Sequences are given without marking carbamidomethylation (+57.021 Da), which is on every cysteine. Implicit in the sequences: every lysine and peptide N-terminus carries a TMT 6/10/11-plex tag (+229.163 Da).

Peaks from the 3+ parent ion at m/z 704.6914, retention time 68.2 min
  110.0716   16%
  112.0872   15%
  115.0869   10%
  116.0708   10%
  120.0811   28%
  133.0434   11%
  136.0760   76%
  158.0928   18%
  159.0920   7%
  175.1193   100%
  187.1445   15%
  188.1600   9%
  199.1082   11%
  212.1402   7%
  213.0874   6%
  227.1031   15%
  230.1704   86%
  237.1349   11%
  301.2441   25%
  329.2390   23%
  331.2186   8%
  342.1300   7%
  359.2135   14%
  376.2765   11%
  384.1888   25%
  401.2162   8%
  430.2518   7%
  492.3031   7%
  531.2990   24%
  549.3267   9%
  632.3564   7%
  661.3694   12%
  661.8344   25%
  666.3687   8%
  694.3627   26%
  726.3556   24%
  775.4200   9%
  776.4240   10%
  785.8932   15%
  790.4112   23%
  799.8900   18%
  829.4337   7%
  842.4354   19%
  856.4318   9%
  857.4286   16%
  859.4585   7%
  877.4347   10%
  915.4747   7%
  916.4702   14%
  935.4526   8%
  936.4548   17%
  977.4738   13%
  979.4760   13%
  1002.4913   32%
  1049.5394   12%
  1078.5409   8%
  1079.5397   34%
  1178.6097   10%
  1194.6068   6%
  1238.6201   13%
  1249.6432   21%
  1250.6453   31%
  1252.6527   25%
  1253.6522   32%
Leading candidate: EATYYPRPDEFLPER - secure
Modified residues: only the fixed ones
Formula: C94[13C]4H143N22[15N]O29
Cleavages seen: 11 of 14
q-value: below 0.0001
Order not fixed by the main ion series: P6-R7, P8-D9, P13-E14
Peak labels: imm(R-NH3) at 112.0872, imm(F) at 120.0811, imm(Y) at 136.0760, y1-NH3 at 158.0928, y1 at 175.1193, PE-CO internal at 199.1082, PD internal at 213.0874, PE internal at 227.1031, intact tag at 230.1704, a1 at 331.2186, PDE internal at 342.1300, b1 at 359.2135, y3-NH3 at 384.1888, y3 at 401.2162, b2 at 430.2518, b3 at 531.2990, y5 at 661.3694, b9++ at 661.8344, a4 at 666.3687, b4 at 694.3627, b10++ at 726.3556, y6 at 790.4112, b11++ at 799.8900, a5 at 829.4337, b12++ at 856.4318, b5 at 857.4286, y14++ at 877.4347, y8 at 1002.4913, y10-NH3 at 1238.6201

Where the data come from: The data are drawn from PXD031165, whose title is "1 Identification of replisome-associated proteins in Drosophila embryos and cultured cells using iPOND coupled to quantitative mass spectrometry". The sample derives from Drosophila melanogaster. iPOND (isolation of proteins on nascent DNA) coupled to TMT quantitative proteomics was used to identify replication fork-associated proteins in post-MZT Drosophila embryos and cultured S2 cells. EdU pulse-labelled samples were compared with thymidine chase controls across biological replicates multiplexed in one TMT experiment per system. Cleaved with trypsin. Fragmentation = HCD.